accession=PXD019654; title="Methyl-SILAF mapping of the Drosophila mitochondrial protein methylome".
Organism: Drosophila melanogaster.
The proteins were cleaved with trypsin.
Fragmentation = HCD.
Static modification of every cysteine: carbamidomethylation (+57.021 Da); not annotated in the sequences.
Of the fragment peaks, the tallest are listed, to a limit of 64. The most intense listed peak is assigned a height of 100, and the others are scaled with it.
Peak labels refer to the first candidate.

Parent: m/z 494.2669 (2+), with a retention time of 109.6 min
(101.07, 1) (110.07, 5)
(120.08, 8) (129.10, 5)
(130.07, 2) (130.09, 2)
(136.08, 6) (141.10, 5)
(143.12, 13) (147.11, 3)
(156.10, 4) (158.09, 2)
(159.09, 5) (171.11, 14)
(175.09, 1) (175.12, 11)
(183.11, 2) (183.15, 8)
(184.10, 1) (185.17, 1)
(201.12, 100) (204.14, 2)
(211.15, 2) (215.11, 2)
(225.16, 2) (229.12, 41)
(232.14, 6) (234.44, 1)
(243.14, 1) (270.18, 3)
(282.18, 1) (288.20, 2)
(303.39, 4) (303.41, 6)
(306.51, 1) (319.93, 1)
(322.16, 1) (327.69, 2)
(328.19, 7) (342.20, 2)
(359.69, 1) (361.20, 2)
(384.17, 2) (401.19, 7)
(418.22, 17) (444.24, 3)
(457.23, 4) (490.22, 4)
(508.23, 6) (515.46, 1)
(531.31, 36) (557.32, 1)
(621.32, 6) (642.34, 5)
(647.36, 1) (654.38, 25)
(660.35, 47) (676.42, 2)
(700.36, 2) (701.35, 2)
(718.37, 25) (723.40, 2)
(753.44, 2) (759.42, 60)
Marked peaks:
y1 +R 175.12
y2 +G 232.14
y3 +W 418.22
y4 +I 531.31
y5 +E 660.35
y6 +V 759.42
b2 +DI 229.12
b3 +V 328.19
b4 +E 457.23
y1-NH3 158.09
y2-NH3 215.11
y3-NH3 401.19
y5-H2O 642.34
a2 201.12
int. EI 243.14
int. IVE 342.20
immonium W 159.09
Best match: DIVEIWGR [confident, 99%]
Modifications: none
Chemical formula: C45H70N12O13
Error: +0.7 ppm
Share of listed intensity explained: 64%
Bond coverage: 6 of 7
Source protein: GEO11136p1 (Dmel\CG34026, Q2PE22)
Residues: 110-117
Species: Drosophila melanogaster
Order not fixed by the main ion series: D1-I2